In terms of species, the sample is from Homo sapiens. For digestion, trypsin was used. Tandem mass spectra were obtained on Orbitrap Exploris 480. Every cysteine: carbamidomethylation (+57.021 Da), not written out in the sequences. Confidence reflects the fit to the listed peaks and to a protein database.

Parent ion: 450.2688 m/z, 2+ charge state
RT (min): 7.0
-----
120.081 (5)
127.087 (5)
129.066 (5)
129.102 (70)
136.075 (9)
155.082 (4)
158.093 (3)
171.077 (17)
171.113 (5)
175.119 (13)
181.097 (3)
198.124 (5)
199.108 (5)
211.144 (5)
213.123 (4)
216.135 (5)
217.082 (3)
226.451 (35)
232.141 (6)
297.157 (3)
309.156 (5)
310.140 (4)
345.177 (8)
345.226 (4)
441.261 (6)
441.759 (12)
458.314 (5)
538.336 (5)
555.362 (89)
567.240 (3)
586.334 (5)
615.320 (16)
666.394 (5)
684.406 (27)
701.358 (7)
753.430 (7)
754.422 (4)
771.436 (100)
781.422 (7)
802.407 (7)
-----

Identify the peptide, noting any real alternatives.
KSEPLIGR
Confidence: confident, 99%
Other candidates: n/a

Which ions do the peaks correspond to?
[(771.436, "y7"), (555.362, "y5"), (684.406, "y6"), (175.119, "y1"), (441.759, "p-17^2"), (345.177, "b3"), (753.430, "y7-18"), (232.141, "y2"), (441.261, "p-18^2"), (199.108, "b2-17"), (458.314, "y4"), (666.394, "y6-18"), (171.113, "internal-IG"), (198.124, "b2-18"), (211.144, "internal-PL"), (216.135, "b2"), (538.336, "y5-17"), (345.226, "y3"), (217.082, "internal-SE"), (158.093, "y1-17")]

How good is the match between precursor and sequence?
m/z (calc) = 450.2691; error = -0.6 ppm.

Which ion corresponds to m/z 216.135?
That's b2 at m/z 216.135, in other words the first 2 residues (KS), charge 1+.

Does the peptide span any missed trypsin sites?
Yes: after K1 (1 in all).